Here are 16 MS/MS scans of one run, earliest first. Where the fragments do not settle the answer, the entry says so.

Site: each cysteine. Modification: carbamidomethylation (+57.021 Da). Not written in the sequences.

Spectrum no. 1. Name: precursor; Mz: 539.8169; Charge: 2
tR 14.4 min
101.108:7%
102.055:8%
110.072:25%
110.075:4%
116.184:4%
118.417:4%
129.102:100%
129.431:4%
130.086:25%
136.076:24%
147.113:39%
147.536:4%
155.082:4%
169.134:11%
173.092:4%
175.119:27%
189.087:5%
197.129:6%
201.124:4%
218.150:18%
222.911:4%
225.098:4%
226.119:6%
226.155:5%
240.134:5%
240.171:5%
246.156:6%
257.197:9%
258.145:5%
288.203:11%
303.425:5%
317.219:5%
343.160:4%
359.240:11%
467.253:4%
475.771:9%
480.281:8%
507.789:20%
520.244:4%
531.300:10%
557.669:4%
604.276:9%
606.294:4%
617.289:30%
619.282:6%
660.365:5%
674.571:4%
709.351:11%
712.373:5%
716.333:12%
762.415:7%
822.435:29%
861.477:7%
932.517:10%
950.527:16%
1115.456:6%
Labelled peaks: y1 +K = 147.113 | y2 +A = 218.150 | y3 +V = 317.219 | y4 +Y = 480.281 | y6 +ND = 709.351 | y7 +I = 822.435 | y8 +K = 950.527 | y8++ = 475.771 | b2 +KK = 257.197 | b6 = 762.415 | b7 +V = 861.477 | b8 +A = 932.517 | y1-H2O = 129.102 | y1-NH3 = 130.086 | y2-NH3 = 201.124 | y8-NH3++ = 467.253 | b2-NH3 = 240.171 | a1 = 101.108 | prec-NH3++ = 531.300 | IND internal = 343.160 | immonium Y = 136.076
Putative IDs: {"KKINDYVAK": "secure"}
Mods: none

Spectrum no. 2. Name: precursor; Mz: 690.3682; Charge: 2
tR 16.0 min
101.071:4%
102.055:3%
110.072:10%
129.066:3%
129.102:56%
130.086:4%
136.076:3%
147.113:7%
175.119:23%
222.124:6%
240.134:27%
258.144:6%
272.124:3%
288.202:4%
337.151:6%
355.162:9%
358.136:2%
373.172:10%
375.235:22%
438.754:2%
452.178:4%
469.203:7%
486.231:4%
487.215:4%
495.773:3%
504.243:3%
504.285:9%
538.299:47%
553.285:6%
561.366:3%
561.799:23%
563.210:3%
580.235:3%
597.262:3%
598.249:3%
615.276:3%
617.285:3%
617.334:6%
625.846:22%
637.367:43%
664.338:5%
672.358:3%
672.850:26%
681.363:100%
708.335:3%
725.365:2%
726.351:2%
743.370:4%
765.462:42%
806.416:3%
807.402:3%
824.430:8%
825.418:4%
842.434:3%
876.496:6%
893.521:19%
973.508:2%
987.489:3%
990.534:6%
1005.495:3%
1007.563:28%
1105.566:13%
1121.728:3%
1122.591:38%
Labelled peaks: y1 +R = 175.119 | y2 +L = 288.202 | y3 +S = 375.235 | y4 +Y = 538.299 | y5 +V = 637.367 | y6 +K = 765.462 | y7 +Q = 893.521 | y8 +N = 1007.563 | y8++ = 504.285 | y9 +D = 1122.591 | y9++ = 561.799 | y10++ +K = 625.846 | b2 +EK = 258.144 | b3 +D = 373.172 | b4 +N = 487.215 | b5 +Q = 615.276 | b6 +K = 743.370 | b7 +V = 842.434 | b8 +Y = 1005.495 | y7-NH3 = 876.496 | y7-NH3++ = 438.754 | y8-NH3 = 990.534 | y8-NH3++ = 495.773 | y9-NH3 = 1105.566 | y9-NH3++ = 553.285 | y10-NH3++ = 617.334 | b2-H2O = 240.134 | b3-H2O = 355.162 | b4-H2O = 469.203 | b5-H2O = 597.262 | b5-NH3 = 598.249 | b6-H2O = 725.365 | b7-H2O = 824.430 | b7-NH3 = 825.418 | b8-H2O = 987.489 | a1 = 102.055 | prec-H2O++ = 681.363 | DNQ internal = 358.136 | KDNQ internal = 486.231 | immonium Q = 101.071 | immonium Y = 136.076
Putative IDs: {"EKDNQKVYSLR": "secure"}
Mods: none

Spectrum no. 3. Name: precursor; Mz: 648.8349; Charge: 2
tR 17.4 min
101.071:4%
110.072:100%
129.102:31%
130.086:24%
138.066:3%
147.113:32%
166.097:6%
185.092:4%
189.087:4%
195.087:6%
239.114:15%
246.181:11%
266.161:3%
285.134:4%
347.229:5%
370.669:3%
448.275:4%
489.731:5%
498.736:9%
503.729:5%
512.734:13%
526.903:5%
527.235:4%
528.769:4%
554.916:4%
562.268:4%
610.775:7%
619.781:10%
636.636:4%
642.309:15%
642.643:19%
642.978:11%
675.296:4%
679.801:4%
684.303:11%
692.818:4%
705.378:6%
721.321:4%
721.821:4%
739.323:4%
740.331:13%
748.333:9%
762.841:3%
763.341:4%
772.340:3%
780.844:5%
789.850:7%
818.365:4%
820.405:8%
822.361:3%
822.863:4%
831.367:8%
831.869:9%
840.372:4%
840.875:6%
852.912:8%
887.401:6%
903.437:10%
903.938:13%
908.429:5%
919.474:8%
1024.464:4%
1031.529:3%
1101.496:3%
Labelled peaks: y1 +K = 147.113 | b2 +TS = 189.087 | y1-H2O = 129.102 | y1-NH3 = 130.086 | y2-H2O = 266.161 | b9-NH3++ = 498.736 | immonium H = 110.072
Putative IDs: {"TSTDGKFLYHK": "uncertain"}
Another precursor seems to contribute: HTTERDFHVDEQTTVK, 3+, precursor 648.31. Ions: b2 = 239.114 | y2 = 246.181 | y3 = 347.229 | y4 = 448.275 | y6 = 705.378 | b6 = 740.331 | y7 = 820.405 | b7 = 887.401 | y8 = 919.474 | b8 = 1024.464

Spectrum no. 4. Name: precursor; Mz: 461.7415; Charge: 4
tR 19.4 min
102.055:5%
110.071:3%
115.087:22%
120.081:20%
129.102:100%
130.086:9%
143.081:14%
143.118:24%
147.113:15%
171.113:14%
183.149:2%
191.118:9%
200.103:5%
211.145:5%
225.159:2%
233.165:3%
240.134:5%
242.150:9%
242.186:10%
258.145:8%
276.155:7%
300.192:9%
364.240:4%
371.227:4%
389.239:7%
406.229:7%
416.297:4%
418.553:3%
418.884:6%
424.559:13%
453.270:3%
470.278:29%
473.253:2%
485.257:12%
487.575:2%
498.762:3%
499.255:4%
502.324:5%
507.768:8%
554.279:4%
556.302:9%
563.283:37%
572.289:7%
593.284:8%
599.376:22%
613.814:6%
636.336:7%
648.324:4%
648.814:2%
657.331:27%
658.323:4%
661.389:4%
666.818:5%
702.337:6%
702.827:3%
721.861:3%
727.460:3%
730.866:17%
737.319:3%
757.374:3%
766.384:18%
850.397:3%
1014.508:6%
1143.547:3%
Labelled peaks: y1 +K = 147.113 | y3 +IR = 416.297 | y7++ = 470.278 | y9++ +GD = 556.302 | y10++ +D = 613.814 | y11++ +S = 657.331 | y12++ +F = 730.866 | y12+++ = 487.575 | y13++ +A = 766.384 | b2 +AA = 143.081 | b3 +G = 200.103 | y1-H2O = 129.102 | y1-NH3 = 130.086 | y11-H2O++ = 648.324 | y11-NH3++ = 648.814 | y12-H2O++ = 721.861 | y13-H2O++ = 757.374 | a2 = 115.087 | AGL internal = 242.150 | immonium E = 102.055 | immonium H = 110.071 | immonium F = 120.081
Putative IDs: {"AAGLAFSDGDHRTEIRK": "secure"}
Mods: none

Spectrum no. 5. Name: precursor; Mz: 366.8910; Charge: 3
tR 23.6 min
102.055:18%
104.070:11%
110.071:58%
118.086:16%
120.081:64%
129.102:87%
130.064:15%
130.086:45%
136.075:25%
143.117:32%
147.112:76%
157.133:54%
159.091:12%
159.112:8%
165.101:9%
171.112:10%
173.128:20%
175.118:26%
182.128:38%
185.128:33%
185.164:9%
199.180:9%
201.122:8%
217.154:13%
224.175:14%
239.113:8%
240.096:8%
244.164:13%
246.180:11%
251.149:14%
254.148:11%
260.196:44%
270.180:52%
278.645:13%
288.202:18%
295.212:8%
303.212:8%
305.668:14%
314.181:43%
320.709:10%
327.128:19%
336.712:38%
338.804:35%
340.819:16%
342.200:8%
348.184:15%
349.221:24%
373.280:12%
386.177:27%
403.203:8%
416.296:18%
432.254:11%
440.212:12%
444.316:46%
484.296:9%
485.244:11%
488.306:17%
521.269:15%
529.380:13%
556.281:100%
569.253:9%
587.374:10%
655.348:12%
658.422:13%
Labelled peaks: y1 +K = 147.112 | y2 +L = 260.196 | y3 +L = 373.280 | y4 +A = 444.316 | b2 +AV = 171.112 | b5 +RND = 556.281 | b5++ = 278.645 | b6 +V = 655.348 | y1-H2O = 129.102 | y1-NH3 = 130.086 | a2 = 143.117 | RND internal = 386.177 | VRND internal = 485.244
Putative IDs: {"AVRNDVALLK": "secure"}
Mods: none

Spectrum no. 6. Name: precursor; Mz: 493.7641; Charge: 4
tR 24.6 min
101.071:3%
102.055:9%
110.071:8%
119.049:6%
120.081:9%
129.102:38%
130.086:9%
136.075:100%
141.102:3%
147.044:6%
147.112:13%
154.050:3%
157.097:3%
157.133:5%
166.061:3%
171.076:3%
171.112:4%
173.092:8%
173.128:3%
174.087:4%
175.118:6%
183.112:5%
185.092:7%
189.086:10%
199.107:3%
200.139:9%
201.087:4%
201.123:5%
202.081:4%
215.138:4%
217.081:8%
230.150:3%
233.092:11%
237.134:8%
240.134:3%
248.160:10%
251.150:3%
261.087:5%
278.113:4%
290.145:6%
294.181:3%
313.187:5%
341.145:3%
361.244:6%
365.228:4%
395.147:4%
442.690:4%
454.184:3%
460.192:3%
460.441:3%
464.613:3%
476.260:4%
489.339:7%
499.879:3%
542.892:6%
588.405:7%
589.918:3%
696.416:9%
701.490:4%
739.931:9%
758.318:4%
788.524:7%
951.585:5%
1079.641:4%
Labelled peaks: y1 +K = 147.112 | y2 +T = 248.160 | y3 +I = 361.244 | y4 +K = 489.339 | y5 +V = 588.405 | y6 +L = 701.490 | y7 +S = 788.524 | y8 +Y = 951.585 | y9 +Q = 1079.641 | y12++ +PSK = 696.416 | y12+++ = 464.613 | y13++ +S = 739.931 | b2 +YN = 278.113 | y1-H2O = 129.102 | y1-NH3 = 130.086 | y2-H2O = 230.150 | b2-NH3 = 261.087 | SP-CO internal = 157.097 | SL-CO internal = 173.128 | NS-CO internal = 174.087 | SL-H2O internal = 183.112 | SP internal = 185.092 | SE-CO internal = 189.086 | SL internal = 201.123 | NS internal = 202.081 | IT internal = 215.138 | SE internal = 217.081 | PSK internal = 313.187 | immonium Q = 101.071 | immonium E = 102.055 | immonium Y = 136.075
Putative IDs: {"YNSESPSKQYSLVKITK": "secure"}
Mods: none

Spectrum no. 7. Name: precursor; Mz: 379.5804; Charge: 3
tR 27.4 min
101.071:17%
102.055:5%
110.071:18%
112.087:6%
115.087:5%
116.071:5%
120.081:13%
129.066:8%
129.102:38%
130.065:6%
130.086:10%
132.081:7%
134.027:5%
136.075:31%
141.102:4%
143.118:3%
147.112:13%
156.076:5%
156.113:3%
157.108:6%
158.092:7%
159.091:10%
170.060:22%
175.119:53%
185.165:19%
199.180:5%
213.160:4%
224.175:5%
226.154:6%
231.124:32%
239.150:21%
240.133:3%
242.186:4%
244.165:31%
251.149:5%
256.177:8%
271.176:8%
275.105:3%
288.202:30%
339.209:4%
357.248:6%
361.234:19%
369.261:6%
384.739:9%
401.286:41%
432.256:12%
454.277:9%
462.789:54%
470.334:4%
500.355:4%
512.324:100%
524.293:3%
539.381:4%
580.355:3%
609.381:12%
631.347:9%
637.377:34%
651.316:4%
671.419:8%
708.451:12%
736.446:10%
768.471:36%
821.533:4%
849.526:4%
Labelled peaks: y1 +R = 175.119 | y2 +L = 288.202 | y3 +L = 401.286 | y4 +V = 500.355 | y7 +GGG = 671.419 | y8 +P = 768.471 | y8++ = 384.739 | y9++ +R = 462.789 | y10++ +V = 512.324 | b2 +LV = 213.160 | b3 +R = 369.261 | b6 +PGG = 580.355 | b7 +G = 637.377 | b8 +V = 736.446 | b9 +L = 849.526 | y1-H2O = 157.108 | y1-NH3 = 158.092 | y2-NH3 = 271.176 | y9-NH3++ = 454.277 | a2 = 185.165 | a7 = 609.381 | a8 = 708.451 | a9 = 821.533 | VR internal = 256.177 | immonium R-NH3 = 112.087
Putative IDs: {"LVRPGGGVLLR": "secure"}
Mods: none

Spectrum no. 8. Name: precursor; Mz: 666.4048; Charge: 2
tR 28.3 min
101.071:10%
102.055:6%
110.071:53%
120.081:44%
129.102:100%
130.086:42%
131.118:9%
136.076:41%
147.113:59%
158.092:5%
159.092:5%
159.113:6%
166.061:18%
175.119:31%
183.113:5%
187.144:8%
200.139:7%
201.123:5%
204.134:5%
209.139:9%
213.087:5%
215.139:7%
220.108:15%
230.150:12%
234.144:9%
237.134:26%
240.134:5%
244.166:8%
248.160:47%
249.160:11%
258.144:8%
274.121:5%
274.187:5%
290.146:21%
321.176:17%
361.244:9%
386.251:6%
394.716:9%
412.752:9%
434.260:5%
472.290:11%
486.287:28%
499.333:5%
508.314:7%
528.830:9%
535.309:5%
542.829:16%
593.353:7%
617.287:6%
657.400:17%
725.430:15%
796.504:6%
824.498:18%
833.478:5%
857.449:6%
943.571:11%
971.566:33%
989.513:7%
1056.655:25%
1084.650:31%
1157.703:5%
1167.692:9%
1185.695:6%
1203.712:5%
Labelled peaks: y1 +K = 147.113 | y2 +T = 248.160 | y3 +L = 361.244 | y4 +F = 508.314 | y7 +PEV = 833.478 | y10 +TRI = 1203.712 | b2 +KT = 230.150 | b3 +R = 386.251 | b4 +I = 499.333 | b6 +PE = 725.430 | b7 +V = 824.498 | b7++ = 412.752 | b8 +F = 971.566 | b8++ = 486.287 | b9 +L = 1084.650 | b9++ = 542.829 | b10 +T = 1185.695 | b10++ = 593.353 | y1-H2O = 129.102 | y1-NH3 = 130.086 | b10-H2O = 1167.692 | a7 = 796.504 | a8 = 943.571 | a9 = 1056.655 | a10 = 1157.703 | prec-H2O++ = 657.400 | LT-CO internal = 187.144 | LT internal = 215.139 | immonium E = 102.055 | immonium F = 120.081
Putative IDs: {"KTRIPEVFLTK": "secure"}
Mods: none

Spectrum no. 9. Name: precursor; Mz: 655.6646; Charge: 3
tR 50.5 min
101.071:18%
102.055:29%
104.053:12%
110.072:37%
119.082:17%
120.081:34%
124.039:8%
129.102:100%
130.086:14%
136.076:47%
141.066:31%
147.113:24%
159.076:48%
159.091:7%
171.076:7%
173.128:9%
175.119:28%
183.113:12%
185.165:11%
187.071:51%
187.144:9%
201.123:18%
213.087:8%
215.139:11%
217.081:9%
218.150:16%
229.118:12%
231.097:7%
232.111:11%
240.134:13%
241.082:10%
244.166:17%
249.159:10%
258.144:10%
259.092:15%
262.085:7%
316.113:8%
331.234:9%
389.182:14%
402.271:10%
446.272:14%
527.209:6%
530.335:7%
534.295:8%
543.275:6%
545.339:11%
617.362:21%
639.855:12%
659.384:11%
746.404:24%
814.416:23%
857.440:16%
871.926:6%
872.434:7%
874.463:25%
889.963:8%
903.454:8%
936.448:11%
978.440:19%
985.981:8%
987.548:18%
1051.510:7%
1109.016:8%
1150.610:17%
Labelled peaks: y1 +K = 147.113 | y2 +A = 218.150 | y3 +L = 331.234 | y4 +A = 402.271 | y5 +Q = 530.335 | y6 +S = 617.362 | y7 +E = 746.404 | y8 +Q = 874.463 | y9 +I = 987.548 | y10 +Y = 1150.610 | y11++ +K = 639.855 | y15++ = 889.963 | b2 +GE = 187.071 | b3 +E = 316.113 | b8 = 978.440 | y1-H2O = 129.102 | y1-NH3 = 130.086 | y2-NH3 = 201.123 | y8-NH3 = 857.440 | a2 = 159.076 | LEKY internal = 534.295 | immonium Q = 101.071 | immonium E = 102.055 | immonium Y = 136.076
Putative IDs: {"GEEELEKYIQESQALAK": "secure"}
Mods: none

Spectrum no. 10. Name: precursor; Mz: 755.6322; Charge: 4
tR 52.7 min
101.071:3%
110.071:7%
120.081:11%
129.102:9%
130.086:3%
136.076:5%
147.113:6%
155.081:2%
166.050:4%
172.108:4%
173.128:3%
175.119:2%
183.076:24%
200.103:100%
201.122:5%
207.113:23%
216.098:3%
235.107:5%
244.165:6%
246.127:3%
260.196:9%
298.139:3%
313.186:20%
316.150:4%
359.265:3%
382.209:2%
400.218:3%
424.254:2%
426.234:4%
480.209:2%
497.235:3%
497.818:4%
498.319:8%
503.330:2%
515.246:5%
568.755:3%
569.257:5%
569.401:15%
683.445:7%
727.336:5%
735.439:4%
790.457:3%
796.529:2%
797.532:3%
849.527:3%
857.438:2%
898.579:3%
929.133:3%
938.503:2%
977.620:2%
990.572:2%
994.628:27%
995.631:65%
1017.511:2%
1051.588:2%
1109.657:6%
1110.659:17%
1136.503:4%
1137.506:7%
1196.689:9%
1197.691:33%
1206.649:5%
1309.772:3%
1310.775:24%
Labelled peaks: y1 +K = 147.113 | y4 +LSR = 503.330 | y6 +TW = 790.457 | y8 +SL = 990.572 | y10 +TD = 1206.649 | y17++ = 1017.511 | y22+++ = 857.438 | y24+++ +SQ = 929.133 | b2 +SF = 235.107 | y1-H2O = 129.102 | y1-NH3 = 130.086 | a2 = 207.113 | immonium Q = 101.071 | immonium H = 110.071 | immonium F = 120.081
Putative IDs: {"SFSQAQSHIFVEDSHITDSLTWLSRK": "probable"}
Mods: none
Another precursor seems to contribute: AQLSDPTLNPLVLK, 2+, precursor 754.94. Ions: b2 = 200.103 | y2 = 260.196 | b3 = 313.186 | y3 = 359.265 | b4 = 400.218 | b5 = 515.246 | y5 = 569.401 | y6 = 683.445 | y7 = 796.529 | y9 = 994.628 | y10 = 1109.657 | y11 = 1196.689 | y12 = 1309.772

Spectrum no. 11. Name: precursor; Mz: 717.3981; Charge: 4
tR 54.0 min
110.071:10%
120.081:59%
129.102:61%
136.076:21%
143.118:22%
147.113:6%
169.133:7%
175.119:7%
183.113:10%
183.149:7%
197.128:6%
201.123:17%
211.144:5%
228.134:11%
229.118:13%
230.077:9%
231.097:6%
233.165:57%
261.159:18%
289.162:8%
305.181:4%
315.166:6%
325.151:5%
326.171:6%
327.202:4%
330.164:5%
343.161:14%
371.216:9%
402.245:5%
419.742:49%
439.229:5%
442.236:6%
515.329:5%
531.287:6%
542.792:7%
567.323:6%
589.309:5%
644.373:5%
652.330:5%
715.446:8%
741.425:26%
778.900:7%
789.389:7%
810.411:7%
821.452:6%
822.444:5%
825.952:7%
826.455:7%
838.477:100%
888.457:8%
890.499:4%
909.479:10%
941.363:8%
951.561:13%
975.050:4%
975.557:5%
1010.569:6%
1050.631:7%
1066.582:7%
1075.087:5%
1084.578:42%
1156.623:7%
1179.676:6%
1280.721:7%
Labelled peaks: y1 +R = 175.119 | y2 +N = 289.162 | y4 +IE = 531.287 | y5 +L = 644.373 | y6 +P = 741.425 | y6++ = 371.216 | y7 +P = 838.477 | y7++ = 419.742 | y8 +I = 951.561 | y9 +V = 1050.631 | y10 +E = 1179.676 | y11 +T = 1280.721 | y22+++ = 821.452 | b2 +LF = 261.159 | y16-NH3++ = 890.499 | a2 = 233.165 | IP-CO internal = 183.149 | EV-CO internal = 201.123 | IP internal = 211.144 | EV internal = 229.118 | TE internal = 231.097 | TEV internal = 330.164 | immonium H = 110.071 | immonium F = 120.081
Putative IDs: {"LFSGSNTLHLVSTTKTEVIPPLIENR": "probable"}
Mods: none

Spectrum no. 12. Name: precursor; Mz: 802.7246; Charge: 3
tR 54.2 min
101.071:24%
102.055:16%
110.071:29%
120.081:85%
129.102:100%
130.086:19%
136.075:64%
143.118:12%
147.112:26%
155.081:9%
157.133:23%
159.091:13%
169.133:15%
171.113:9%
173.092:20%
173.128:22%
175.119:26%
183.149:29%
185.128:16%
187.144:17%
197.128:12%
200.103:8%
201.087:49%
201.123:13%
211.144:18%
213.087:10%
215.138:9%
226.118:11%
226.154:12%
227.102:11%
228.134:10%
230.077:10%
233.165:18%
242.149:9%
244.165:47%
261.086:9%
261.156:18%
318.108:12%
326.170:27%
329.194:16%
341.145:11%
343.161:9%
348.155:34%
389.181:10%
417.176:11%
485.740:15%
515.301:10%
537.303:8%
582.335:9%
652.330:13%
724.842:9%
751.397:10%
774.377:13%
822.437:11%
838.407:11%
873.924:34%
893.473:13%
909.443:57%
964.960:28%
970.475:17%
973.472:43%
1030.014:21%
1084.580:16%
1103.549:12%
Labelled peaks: y1 +R = 175.119 | y4 +PSR = 515.301 | y7 +YYE = 970.475 | y7++ = 485.740 | y11++ = 724.842 | y12++ +V = 774.377 | y13++ +Q = 838.407 | y14++ +A = 873.924 | y15++ +A = 909.443 | y16++ +Q = 973.472 | y17++ +L = 1030.014 | y18++ +F = 1103.549 | b2 +AE = 201.087 | b3 +F = 348.155 | y16-NH3++ = 964.960 | a2 = 173.092 | VT-CO internal = 173.128 | QA internal = 200.103 | VT internal = 201.123 | EP internal = 227.102 | QV internal = 228.134 | LQ internal = 242.149 | immonium Q = 101.071 | immonium E = 102.055 | immonium F = 120.081 | immonium Y = 136.075
Putative IDs: {"AEFLQAAQVTVYDYYEPSRR": "secure"}
Mods: none

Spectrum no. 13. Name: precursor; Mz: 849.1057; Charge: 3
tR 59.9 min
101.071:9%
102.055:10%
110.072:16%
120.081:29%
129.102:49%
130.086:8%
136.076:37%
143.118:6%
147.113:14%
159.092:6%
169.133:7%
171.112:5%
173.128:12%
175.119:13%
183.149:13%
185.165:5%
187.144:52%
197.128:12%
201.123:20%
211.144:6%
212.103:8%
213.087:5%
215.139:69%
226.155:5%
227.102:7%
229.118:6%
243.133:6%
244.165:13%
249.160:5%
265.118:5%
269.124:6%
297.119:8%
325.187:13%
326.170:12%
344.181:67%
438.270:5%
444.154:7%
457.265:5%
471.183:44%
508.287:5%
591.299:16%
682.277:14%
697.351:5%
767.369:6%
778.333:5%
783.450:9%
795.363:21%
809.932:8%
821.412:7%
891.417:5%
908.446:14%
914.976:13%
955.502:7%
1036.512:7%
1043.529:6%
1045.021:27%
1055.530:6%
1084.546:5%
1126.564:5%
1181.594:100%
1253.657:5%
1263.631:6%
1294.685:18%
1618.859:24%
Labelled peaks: y1 +R = 175.119 | y4 +SFV = 508.287 | y6 +FK = 783.450 | y8 +GD = 955.502 | y9 +E = 1084.546 | y10 +P = 1181.594 | y10++ = 591.299 | y11 +I = 1294.685 | y14 +PNI = 1618.859 | y14++ = 809.932 | y19++ = 1045.021 | b2 +TL = 215.139 | b3 +E = 344.181 | b4 +I = 457.265 | y19-NH3++ = 1036.512 | b2-H2O = 197.128 | b3-H2O = 326.170 | a2 = 187.144 | IP-CO internal = 183.149 | IP internal = 211.144 | PN internal = 212.103 | DP internal = 213.087 | PE internal = 227.102 | LE internal = 243.133 | PGN internal = 269.124 | PNI internal = 325.187 | PNII internal = 438.270 | PGNSD internal = 471.183 | immonium E = 102.055 | immonium F = 120.081
Putative IDs: {"TLEIPGNSDPNIIPEGDFKSFVR": "secure"}
Mods: none

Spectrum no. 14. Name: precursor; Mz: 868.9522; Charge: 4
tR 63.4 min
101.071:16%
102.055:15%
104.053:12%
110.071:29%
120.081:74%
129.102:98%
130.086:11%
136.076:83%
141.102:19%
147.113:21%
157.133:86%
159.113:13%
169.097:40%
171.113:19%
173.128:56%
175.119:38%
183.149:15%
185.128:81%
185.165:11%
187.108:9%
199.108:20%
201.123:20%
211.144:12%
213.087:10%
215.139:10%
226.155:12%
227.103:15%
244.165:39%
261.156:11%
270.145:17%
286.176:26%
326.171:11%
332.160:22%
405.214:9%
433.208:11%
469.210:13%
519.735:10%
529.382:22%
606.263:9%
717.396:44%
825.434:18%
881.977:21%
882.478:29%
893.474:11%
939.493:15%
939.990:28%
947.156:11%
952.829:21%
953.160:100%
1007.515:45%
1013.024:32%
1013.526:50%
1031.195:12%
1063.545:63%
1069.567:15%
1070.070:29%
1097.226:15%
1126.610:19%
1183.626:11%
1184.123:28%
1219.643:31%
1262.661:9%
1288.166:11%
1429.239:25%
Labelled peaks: y1 +R = 175.119 | y4 +IIK = 529.382 | y12++ = 717.396 | y14++ +TD = 825.434 | y15++ +I = 881.977 | y16++ +D = 939.493 | y17++ +F = 1013.024 | y18++ +I = 1069.567 | y20++ +DI = 1183.626 | y25+++ = 952.829 | b2 +AI = 185.128 | b3 +T = 286.176 | a2 = 157.133 | TPA internal = 270.145 | PAY internal = 332.160 | TPAY internal = 433.208 | PANHAD internal = 606.263 | immonium H = 110.071 | immonium F = 120.081 | immonium Y = 136.076 | y15++ M+1 = 882.478 | y16++ M+1 = 939.990 | y17++ M+1 = 1013.526 | y18++ M+1 = 1070.070 | y20++ M+1 = 1184.123
Putative IDs: {"AITPAYPANHADIIFDITDGNLRDSFDIIKR": "probable"}
Mods: none

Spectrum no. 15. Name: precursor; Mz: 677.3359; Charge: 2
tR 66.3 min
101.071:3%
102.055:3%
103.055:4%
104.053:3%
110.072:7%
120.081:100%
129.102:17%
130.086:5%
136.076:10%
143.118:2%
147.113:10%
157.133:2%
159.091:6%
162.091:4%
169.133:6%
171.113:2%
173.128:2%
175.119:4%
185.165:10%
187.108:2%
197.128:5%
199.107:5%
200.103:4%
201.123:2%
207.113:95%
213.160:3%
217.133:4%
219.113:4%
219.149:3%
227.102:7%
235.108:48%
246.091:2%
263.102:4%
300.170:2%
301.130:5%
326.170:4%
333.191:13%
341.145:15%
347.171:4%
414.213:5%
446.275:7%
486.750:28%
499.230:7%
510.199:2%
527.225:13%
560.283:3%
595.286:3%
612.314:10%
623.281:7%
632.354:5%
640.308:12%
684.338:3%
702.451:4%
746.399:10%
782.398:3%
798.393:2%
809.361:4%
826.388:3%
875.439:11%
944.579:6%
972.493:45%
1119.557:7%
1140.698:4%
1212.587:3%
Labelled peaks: y1 +K = 147.113 | y2 +W = 333.191 | y3 +L = 446.275 | y4 +W = 632.354 | y5 +N = 746.399 | y6 +E = 875.439 | y7 +P = 972.493 | y7++ = 486.750 | y8 +F = 1119.557 | y8++ = 560.283 | b2 +SF = 235.108 | y1-H2O = 129.102 | y1-NH3 = 130.086 | a2 = 207.113 | PE-CO internal = 199.107 | PE internal = 227.102 | WL internal = 300.170 | NW internal = 301.130 | PEN internal = 341.145 | NWL internal = 414.213 | PENW internal = 527.225 | PENWL internal = 640.308 | PENWLW internal = 826.388 | immonium E = 102.055 | immonium F = 120.081 | immonium W = 159.091
Putative IDs: {"SFFPENWLWK": "secure"}
Mods: none

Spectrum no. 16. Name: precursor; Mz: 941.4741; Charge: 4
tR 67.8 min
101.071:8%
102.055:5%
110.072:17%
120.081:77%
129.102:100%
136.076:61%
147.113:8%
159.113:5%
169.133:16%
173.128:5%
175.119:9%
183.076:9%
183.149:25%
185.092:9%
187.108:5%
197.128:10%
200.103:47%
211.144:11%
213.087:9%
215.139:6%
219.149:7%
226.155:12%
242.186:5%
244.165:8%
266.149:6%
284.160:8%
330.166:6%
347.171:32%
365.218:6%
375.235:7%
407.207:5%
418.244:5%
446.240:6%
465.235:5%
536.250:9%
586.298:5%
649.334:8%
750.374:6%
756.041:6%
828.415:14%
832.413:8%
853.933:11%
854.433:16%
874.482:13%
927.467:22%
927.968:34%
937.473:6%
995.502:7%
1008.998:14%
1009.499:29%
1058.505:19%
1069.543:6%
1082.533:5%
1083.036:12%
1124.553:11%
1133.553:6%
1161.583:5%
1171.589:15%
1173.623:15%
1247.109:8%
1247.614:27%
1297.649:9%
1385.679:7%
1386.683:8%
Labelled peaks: y1 +R = 175.119 | y3 +LS = 375.235 | y7 = 828.415 | y8++ +T = 465.235 | y9 +E = 1058.505 | y10 +L = 1171.589 | y10++ = 586.298 | y12 +DV = 1385.679 | b2 +VS = 187.108 | b16++ = 853.933 | b17++ +F = 927.467 | b18++ +Y = 1008.998 | b19++ +F = 1082.533 | b22++ +TLD = 1247.109 | b20-NH3++ = 1124.553 | a2 = 159.113 | TLD internal = 330.166 | immonium Q = 101.071 | immonium E = 102.055 | immonium H = 110.072 | immonium F = 120.081 | immonium Y = 136.076 | b16++ M+1 = 854.433 | b17++ M+1 = 927.968 | b18++ M+1 = 1009.499 | b19++ M+1 = 1083.036 | y12 M+1 = 1386.683
Putative IDs: {"VSDAREHRQEAGLGSLFYFTLDVLETGCHVLSR": "probable"}
Mods: only the fixed ones

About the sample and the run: The protein sample was treated with trypsin for digestion. The spectra were recorded on Q Exactive HF-X.